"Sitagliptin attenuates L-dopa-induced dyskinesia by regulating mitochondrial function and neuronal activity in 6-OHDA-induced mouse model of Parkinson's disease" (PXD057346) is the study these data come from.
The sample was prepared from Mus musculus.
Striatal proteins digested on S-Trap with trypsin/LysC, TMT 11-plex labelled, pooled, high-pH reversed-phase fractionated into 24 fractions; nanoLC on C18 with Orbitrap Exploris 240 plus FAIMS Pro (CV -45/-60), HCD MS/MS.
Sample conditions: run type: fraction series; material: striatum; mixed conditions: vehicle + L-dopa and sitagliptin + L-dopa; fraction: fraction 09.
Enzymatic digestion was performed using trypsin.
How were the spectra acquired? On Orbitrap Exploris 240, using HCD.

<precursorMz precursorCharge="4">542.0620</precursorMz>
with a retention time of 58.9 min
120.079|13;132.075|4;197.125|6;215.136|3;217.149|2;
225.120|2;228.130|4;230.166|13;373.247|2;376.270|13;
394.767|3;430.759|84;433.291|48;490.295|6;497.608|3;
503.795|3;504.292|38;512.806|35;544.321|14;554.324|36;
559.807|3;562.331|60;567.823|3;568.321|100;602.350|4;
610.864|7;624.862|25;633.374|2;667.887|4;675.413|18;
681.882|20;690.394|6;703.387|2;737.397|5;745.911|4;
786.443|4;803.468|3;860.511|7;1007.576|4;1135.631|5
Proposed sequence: (tmt)-K(tmt)GTDFQLNQLEGK(tmt) - confident, 99%
Calculated mass: 2164.2461 Da
Bond coverage: 10 of 12
Residues whose order the peaks leave open: K1-T3
Matched peaks: 568.321 is b6++, 430.759 is b4++, 562.331 is y3+, 433.291 is y2+, 504.292 is b5++, 624.862 is b7++, 681.882 is b8++, 675.413 is y4+, 544.321 is y3-H2O+, 120.079 is imm(F), 376.270 is y1+, 230.166 is intact tag, 860.511 is b4+, 1135.631 is b6+, 737.397 is b9-NH3++, 1007.576 is b5+, 228.130 is internal LN, 786.443 is y5-NH3+, 745.911 is b9++, 559.807 is b6-NH3++, 803.468 is y5+, 217.149 is y2++, 373.247 is b3++